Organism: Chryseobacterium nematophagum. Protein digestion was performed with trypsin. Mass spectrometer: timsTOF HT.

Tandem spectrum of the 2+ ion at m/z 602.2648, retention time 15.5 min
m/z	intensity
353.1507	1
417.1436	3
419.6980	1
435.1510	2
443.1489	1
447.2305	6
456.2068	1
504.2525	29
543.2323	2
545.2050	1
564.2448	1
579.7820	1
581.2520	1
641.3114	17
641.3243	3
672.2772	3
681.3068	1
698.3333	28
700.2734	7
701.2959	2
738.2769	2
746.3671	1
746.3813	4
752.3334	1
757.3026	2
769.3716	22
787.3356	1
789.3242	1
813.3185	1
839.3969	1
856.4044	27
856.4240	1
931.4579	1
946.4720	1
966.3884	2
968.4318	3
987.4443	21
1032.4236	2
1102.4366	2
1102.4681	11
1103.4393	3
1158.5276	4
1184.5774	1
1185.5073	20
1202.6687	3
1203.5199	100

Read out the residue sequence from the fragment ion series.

For the precursor at m/z 602.2648 in charge state 2+, the neutral mass is 1202.515 Da.

y series, C-terminal residue first, counted from water plus a proton (19.018):
y(n) 447.2305: +428.2127 = a gap, left open
y(n) 504.2525: +57.0220 = G
y(n) 641.3114: +137.0589 = H
y(n) 698.3333: +57.0219 = G
y(n) 769.3716: +71.0383 = A
y(n) 856.4044: +87.0328 = S
y(n) 987.4443: +131.0399 = M
y(n) 1102.4681: +115.0238 = D
Final y -> MH+: 101.05 = T

b fragments, read from the N-terminus, starting with one proton (1.007):
b(n) 435.1510: +434.1437 = a gap, left open
b(n) 700.2734: +265.1224 = a gap that may be H + Q (this step gives no order)

Result: TDMSAGHG<428.2127>, incomplete where a mass is shown.

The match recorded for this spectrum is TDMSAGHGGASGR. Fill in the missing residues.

428.2127: GASGR, 428.213 by calculation
Its calculated mass is 1202.510 Da, and the precursor gives 1202.515.

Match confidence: 99%
Annotation: y_5 (447.2305); y_6 (504.2525); y_7 (641.3114); y_8 (698.3333); y_9 (769.3716); y_10 (856.4044); y_11 (987.4443); y_12 (1102.4681); b_4 (435.1510); b_7 (700.2734); y_8-NH3 (681.3068); y_10-H2O(2+) (419.6980); b_4-H2O (417.1436); b_6-H2O (545.2050); a_7 (672.2772); prec (1203.5199)